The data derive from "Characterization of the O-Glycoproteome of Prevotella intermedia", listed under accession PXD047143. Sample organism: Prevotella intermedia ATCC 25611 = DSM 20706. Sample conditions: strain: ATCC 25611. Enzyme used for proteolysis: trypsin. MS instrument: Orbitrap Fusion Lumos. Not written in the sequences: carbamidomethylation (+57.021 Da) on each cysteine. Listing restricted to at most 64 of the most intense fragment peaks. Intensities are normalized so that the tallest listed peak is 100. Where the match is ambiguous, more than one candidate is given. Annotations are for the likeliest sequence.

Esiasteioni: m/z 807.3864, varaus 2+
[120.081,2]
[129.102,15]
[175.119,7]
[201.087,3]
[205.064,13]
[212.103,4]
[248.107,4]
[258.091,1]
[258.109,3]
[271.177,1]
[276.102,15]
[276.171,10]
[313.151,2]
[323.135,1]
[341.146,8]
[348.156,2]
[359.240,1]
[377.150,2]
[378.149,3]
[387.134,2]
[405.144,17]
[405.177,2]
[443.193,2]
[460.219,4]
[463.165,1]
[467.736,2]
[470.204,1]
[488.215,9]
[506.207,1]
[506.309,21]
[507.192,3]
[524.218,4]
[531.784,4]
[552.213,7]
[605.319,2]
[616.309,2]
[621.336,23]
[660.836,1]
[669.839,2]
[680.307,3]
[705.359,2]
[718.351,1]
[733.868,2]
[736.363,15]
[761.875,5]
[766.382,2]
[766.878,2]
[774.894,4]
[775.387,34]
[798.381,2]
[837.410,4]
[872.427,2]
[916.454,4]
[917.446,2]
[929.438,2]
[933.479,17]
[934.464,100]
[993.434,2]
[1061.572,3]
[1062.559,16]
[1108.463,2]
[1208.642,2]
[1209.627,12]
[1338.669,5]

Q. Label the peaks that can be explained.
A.
mz,ion
175.119,y1
359.240,y3
506.309,y4
621.336,y5
736.363,y6
837.410,y7
934.464,y8
467.736,y8++
1062.559,y9
531.784,y9++
1209.627,y10
605.319,y10++
1338.669,y11
669.839,y11++
705.359,y12++
733.868,y13++
205.064,b2
276.102,b3
405.144,b4
552.213,b5
680.307,b6
993.434,b9
1108.463,b10
271.177,y2-NH3
718.351,y6-H2O
916.454,y8-H2O
917.446,y8-NH3
660.836,y11-H2O++
212.103,b3-CH4SO
258.091,b3-H2O
341.146,b4-CH4SO
387.134,b4-H2O
616.309,b6-CH4SO
929.438,b9-CH4SO
488.215,b9-H2O++
248.107,a3
377.150,a4
524.218,a5
775.387,p-CH4SO++
798.381,p-H2O++
201.087,internal-AE
258.109,internal-GAE
276.171,internal-FK
348.156,internal-AEF
405.177,internal-GAEF
120.081,immonium F

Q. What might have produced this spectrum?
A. M[Oxidation]GAEFKPTN[Deamidated]DFALR, firm

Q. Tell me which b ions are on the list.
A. b2, b3, b4, b5, b6, b9 and b10.

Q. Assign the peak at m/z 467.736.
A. The signal at m/z 467.736 is annotated y8++: the last 8 residues (PTNDFALR), charge 2+.

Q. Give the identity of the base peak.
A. m/z 934.464 is labelled y8, which refers to the last 8 residues (PTNDFALR), charge 1+.

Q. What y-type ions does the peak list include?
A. y1, y3, y4, y5, y6, y7, y8, y9, y10, y11, y12 and y13.